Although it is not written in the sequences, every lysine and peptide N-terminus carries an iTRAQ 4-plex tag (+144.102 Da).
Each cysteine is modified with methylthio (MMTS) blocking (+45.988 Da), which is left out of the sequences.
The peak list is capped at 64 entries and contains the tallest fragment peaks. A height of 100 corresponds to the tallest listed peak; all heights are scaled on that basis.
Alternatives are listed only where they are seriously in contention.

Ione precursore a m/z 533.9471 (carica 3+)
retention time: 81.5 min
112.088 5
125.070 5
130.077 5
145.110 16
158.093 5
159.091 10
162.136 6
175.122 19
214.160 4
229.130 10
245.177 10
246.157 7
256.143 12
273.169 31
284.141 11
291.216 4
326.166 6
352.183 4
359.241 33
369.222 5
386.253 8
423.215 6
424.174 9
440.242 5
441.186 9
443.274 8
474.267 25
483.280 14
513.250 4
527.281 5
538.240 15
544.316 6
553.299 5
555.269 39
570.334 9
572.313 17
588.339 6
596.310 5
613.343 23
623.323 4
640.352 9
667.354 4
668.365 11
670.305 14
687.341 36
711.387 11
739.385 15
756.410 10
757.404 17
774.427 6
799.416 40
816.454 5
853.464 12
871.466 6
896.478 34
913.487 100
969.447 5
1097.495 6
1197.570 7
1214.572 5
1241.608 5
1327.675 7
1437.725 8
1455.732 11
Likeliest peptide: QLGEDPWRDIAR (confidence 99%)
PTMs: only the fixed ones | Matched intensity: 67% | Backbone bonds with an ion: 10 of 11 | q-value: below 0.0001 | Precursor neutral mass: 1598.819 Da
Annotated peaks: 112.088 (Imm-R-NH3); 145.110 (intact tag); 158.093 (y1-NH3); 159.091 (Imm-W); 175.122 (y1); 229.130 (y2-NH3); 245.177 (a1); 246.157 (y2); 256.143 (internal PW-CO); 273.169 (b1); 284.141 (internal PW); 359.241 (y3); 369.222 (b2-NH3); 386.253 (b2); 440.242 (internal PWR); 443.274 (b3); 474.267 (y4); 555.269 (b8-NH3 2+); 572.313 (b4); 613.343 (y5-NH3); 687.341 (b5); 739.385 (internal PWRDIA); 799.416 (y6-NH3); 816.454 (y6); 896.478 (y7-NH3); 913.487 (y7); 1197.570 (y10-NH3); 1241.608 (b9); 1327.675 (y11)

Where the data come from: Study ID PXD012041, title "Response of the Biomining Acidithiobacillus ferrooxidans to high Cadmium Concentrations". The sample was obtained from Acidithiobacillus ferrooxidans ATCC 53993. Conditions of this sample: strain: ATCC 53993; material: cells; itraq mix: control (114), adapted to 100 mM CdSO4 (115), 60 min shock in 75 mM CdSO4 (116). Peptides were generated by digestion with trypsin. Run on TripleTOF 5600.